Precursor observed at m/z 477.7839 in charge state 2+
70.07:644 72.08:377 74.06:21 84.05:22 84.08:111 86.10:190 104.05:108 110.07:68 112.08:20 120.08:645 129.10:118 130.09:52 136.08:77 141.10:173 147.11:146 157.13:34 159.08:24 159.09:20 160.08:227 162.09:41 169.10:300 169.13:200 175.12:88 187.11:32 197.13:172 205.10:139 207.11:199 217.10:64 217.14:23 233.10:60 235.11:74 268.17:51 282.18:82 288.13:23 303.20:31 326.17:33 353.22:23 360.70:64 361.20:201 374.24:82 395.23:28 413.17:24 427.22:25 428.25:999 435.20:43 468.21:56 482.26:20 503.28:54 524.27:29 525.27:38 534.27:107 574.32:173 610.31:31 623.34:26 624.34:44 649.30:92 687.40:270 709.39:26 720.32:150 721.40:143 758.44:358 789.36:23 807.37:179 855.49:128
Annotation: 147.11 y1 +K; 303.20 y3 +GV; 374.24 y4 +A; 503.28 y5 +E; 574.32 y6 +A; 687.40 y7 +L; 758.44 y8 +A; 855.49 y9 +P; 428.25 y9^2; 197.13 b2 +VP; 268.17 b3 +A; 709.39 b8; 129.10 y1-H2O; 130.09 y1-NH3; 169.13 a2; 141.10 int. PA-CO; 169.10 int. PA; 282.18 int. PAL; 353.22 int. PALA; 482.26 int. PALAE; 70.07 Imm-P; 72.08 Imm-V; 84.05 Imm-E-H2O; 84.08 Imm-K-NH3; 86.10 Imm-L/I
Peptide: VPALAEAGVK (confidence 99%)
Modified residues: none; Calculated mass: 953.5546 Da; Share of listed intensity explained: 59%; Cleavages seen: 9 of 9; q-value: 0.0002; Measured neutral mass: 953.553 Da

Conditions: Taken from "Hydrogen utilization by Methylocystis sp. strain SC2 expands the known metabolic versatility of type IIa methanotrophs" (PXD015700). Species of origin: Methylocystis hydrogenophila. The sample: strain: SC2; material: cells. The digesting enzyme was trypsin. Spectra from Q Exactive.